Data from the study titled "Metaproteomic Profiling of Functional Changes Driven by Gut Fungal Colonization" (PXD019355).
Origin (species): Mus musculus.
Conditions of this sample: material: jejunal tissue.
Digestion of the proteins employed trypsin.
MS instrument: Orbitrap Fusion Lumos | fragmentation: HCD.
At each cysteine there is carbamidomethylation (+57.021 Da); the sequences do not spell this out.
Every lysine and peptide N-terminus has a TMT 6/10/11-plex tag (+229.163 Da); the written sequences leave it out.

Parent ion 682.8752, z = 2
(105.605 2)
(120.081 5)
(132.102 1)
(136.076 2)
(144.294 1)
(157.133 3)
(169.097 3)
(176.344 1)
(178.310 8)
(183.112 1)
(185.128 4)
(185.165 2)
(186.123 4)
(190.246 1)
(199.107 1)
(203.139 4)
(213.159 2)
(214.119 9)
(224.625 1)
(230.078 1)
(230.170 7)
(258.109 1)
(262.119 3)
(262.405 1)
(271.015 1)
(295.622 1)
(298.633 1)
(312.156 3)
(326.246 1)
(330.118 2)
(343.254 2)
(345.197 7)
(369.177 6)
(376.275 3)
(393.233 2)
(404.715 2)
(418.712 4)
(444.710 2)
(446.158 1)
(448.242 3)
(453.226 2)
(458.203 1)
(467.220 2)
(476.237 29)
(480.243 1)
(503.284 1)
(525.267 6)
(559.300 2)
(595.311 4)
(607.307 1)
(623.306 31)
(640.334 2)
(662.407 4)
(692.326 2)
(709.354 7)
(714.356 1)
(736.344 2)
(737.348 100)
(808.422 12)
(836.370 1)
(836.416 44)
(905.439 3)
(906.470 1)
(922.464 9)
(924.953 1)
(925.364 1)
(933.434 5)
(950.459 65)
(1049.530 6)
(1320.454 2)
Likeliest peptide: DMFNVNVLAL (99%)
Modified residues: only the fixed ones
Molecular formula: C59[13C]4H102N13[15N]O17S
Precursor error: -1.0 ppm
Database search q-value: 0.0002
Protein match: Dehydrogenase/reductase SDR family member 11 (Dhrs11, Q3U0B3)
Protein positions: 116-125
Species: Mus musculus
Neutral mass: 1363.736 Da
Termini: one end was not made by the enzyme
Order taken from the database: none
Peak labels: 120.081 is immonium F | 132.102 is y1+ | 185.128 is y2-H2O+ | 185.165 is int. VL-CO | 186.123 is int. NV-CO | 203.139 is y2+ | 213.159 is int. VL | 214.119 is int. NV | 230.170 is whole tag | 262.119 is int. FN | 345.197 is b1+ | 448.242 is a2+ | 476.237 is b2+ | 595.311 is a3+ | 623.306 is b3+ | 709.354 is a4+ | 737.348 is b4+ | 808.422 is a5+ | 836.416 is b5+ | 922.464 is a6+ | 933.434 is b6-NH3+ | 950.459 is b6+ | 1049.530 is b7+